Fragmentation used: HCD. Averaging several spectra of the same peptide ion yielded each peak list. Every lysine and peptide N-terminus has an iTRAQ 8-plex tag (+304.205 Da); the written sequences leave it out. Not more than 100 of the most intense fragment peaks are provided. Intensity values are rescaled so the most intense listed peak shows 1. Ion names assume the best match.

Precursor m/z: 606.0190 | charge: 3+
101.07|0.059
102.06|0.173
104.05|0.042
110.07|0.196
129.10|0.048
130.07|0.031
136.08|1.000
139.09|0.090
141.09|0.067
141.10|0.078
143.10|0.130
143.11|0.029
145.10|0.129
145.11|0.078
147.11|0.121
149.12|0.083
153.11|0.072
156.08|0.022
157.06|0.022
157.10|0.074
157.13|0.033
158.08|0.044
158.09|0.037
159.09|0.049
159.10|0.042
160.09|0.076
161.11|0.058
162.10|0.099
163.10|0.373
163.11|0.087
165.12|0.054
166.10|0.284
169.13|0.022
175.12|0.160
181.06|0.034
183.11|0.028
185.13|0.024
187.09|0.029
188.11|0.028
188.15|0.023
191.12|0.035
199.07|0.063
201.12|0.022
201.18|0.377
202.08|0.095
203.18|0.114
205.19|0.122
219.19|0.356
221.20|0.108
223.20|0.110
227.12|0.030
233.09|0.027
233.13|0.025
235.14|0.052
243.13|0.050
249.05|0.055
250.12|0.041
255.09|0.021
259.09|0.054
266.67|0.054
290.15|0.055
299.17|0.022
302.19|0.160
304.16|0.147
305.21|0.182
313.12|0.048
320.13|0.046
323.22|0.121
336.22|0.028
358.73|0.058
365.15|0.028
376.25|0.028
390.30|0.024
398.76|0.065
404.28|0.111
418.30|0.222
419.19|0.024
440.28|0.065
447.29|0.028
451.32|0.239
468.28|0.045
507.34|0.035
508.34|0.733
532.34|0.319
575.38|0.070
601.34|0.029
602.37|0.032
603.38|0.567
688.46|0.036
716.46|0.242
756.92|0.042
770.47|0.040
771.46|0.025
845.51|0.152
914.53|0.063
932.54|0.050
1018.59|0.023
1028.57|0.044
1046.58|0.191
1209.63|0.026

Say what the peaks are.
451.32 (y1), 508.34 (y2), 770.47 (y4), 418.30 (b1), 532.34 (b2), 603.38 (b3), 716.46 (b4), 845.51 (b5), 932.54 (b6), 1046.58 (b7), 1209.63 (b8), 914.53 (b6-H2O), 1028.57 (b7-H2O), 390.30 (a1), 575.38 (a3), 688.46 (a4), 1018.59 (a7), 299.17 (int. NAI), 365.15 (int. SNY), 102.06 (Imm-E), 136.08 (Imm-Y), 305.21 (intact tag), 771.46 (y4 isotope)

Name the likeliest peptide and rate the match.
LNAIESNYVGK
Reliability: secure

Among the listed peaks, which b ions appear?
b1, b2, b3, b4, b5, b6, b7 and b8.

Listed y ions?
y1, y2 and y4.